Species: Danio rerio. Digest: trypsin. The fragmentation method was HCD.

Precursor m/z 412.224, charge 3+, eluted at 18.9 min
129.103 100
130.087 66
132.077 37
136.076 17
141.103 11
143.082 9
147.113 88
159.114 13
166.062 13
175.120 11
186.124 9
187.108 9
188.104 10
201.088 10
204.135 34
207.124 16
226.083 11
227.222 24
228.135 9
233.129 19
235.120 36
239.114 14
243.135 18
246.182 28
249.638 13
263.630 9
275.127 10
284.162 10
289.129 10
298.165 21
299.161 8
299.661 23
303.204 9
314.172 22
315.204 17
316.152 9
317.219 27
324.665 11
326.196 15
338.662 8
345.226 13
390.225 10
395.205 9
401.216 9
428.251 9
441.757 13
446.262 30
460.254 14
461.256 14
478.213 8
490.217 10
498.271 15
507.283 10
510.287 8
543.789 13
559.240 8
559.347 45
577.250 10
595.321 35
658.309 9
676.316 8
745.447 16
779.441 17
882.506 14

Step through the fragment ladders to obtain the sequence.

The precursor ion (m/z 412.224, charge 3+) has a neutral mass of 1233.650 Da.

The y ions, taken from the C-terminus, build up from water plus a proton (19.018):
y1 147.113: +128.095 = K
y2 246.182: +99.069 = V
y3 317.219: +71.037 = A
y4 446.262: +129.043 = E
y5 559.347: +113.085 = L/I
y7 745.447: +186.100 = a gap, perhaps S + V
y8 882.506: +137.059 = H
Whole peptide (MH+) minus the last y ion: 352.15 = a stretch of undetermined residues

b ladder as read from the N-terminus, with a proton (1.007) as the base:
b 490.217: +489.210 = a stretch of undetermined residues
b 577.250: +87.033 = S
b 676.316: +99.066 = V

What the steps support is [352.15]HSVLEAVK; they leave the rest open. L is written for L/I.

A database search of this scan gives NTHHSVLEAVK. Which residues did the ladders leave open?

352.15: NTH, 352.150 by calculation
The whole peptide comes to 1233.647 Da, against 1233.650 measured.

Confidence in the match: very high
What each peak is: 129.103 y1-18, 130.087 y1-17, 147.113 y1, 159.114 y3^2+, 188.104 a2, 246.182 y2, 289.129 b5^2+, 314.172 internal LEA, 317.219 y3, 338.662 b6^2+, 395.205 b7^2+, 428.251 y4-18, 441.757 y8^2+, 446.262 y4, 490.217 b4, 510.287 y9^2+, 559.240 b5-18, 559.347 y5, 577.250 b5, 658.309 b6-18, 676.316 b6, 745.447 y7, 882.506 y8